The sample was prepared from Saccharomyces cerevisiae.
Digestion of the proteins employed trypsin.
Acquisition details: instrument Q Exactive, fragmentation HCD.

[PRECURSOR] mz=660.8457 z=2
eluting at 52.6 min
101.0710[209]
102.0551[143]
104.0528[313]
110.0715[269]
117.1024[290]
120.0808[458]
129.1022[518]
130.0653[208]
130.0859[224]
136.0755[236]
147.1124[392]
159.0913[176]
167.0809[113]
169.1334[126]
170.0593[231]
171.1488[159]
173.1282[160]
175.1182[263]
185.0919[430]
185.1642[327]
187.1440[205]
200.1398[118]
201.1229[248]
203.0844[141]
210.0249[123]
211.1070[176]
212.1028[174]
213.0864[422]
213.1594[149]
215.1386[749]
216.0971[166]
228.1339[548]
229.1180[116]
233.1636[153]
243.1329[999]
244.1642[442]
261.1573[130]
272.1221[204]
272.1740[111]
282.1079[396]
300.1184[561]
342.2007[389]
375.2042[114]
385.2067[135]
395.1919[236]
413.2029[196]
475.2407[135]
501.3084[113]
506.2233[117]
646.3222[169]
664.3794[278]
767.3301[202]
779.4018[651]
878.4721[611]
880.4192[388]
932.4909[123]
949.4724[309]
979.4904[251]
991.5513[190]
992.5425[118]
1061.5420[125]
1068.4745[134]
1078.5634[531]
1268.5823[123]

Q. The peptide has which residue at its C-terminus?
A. Lysine (K).

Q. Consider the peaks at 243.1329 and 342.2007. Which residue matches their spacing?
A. The spacing comes out at 99.0678. That corresponds to valine (V), residue mass 99.0684.

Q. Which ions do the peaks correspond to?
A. 147.1124 [y1], 244.1642 [y2], 375.2042 [y3], 767.3301 [y6], 880.4192 [y7], 979.4904 [y8], 1078.5634 [y9], 243.1329 [b2], 342.2007 [b3], 129.1022 [y1-H2O], 130.0859 [y1-NH3], 215.1386 [a2], 506.2233 [internal INYD], 102.0551 [immonium E], 104.0528 [immonium M], 136.0755 [immonium Y]

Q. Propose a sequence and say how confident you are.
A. IEVVINYDMPK 99%

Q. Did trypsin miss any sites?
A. Count: 0.

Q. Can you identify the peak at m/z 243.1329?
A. What appears at m/z 243.1329 is b2, namely the first 2 residues (IE), charge 1+.

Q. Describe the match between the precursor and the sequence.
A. Calculated m/z 660.8470 implies an error of -2.0 ppm.